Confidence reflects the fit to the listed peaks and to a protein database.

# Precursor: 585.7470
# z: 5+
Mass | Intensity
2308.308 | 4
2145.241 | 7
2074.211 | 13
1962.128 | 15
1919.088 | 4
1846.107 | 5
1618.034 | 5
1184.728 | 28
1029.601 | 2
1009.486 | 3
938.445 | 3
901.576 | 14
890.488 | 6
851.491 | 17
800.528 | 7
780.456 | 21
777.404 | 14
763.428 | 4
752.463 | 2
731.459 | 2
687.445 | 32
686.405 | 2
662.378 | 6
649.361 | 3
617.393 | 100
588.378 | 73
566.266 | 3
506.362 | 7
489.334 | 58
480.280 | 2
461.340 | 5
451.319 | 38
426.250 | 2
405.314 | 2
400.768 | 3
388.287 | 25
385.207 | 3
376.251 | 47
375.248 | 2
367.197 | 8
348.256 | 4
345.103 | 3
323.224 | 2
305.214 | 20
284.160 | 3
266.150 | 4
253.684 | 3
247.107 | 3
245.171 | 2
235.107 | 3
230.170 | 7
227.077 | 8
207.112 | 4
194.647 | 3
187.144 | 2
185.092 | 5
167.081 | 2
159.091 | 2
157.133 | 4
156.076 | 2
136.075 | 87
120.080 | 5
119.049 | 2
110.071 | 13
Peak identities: 451.319 (y1 +K[+304.2071]), 588.378 (y2 +H), 687.445 (y3 +V), 800.528 (y4 +I), 400.768 (y4²⁺), 901.576 (y5 +T), 1184.728 (y8 +PSV), 1846.107 (y11 +NDK[+304.2071]), 2074.211 (y13 +ID), 2145.241 (y14 +A), 2308.308 (y15 +Y), 376.251 (b1 +[+304.2071]-A), 489.334 (b2 +I), 617.393 (b3 +Q), 780.456 (b4 +Y), 851.491 (b5 +A), 763.428 (b4-NH3), 348.256 (a1), 461.340 (a2), 752.463 (a4), 167.081 (internal-PS-H2O), 185.092 (internal-PS), 207.112 (internal-YA-CO), 235.107 (internal-YA), 266.150 (internal-PSV-H2O), 284.160 (internal-PSV), 345.103 (internal-DND), 385.207 (internal-PSVT), 662.378 (internal-NDK[+304.2071]), 777.404 (internal-DNDK[+304.2071]), 110.071 (imm. H), 136.075 (imm. Y), 305.214 (intact tag)
Potential peptides:
1) [+304.2071]-AIQYAIDNDK[+304.2071]PSVTIVHK[+304.2071] 99%
Mods: a TMTpro tag on the N-terminus, a TMTpro tag on K10 and a TMTpro tag on K18
Formula: C114[13C]21H221N27[15N]6O37
Calculated monoisotopic mass: 2923.6953 Da
Precursor error: +1.1 ppm
Matched intensity: 82%
Bonds covered: 12 of 17
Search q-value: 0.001
Observed mass: 2923.699 Da
Residues the ladder does not order: I6-D7, N8-K10, P11-V13

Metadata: Protease for the digest: trypsin. Measured on Orbitrap Exploris 480. Note that fragments of known charge are reported as if singly charged.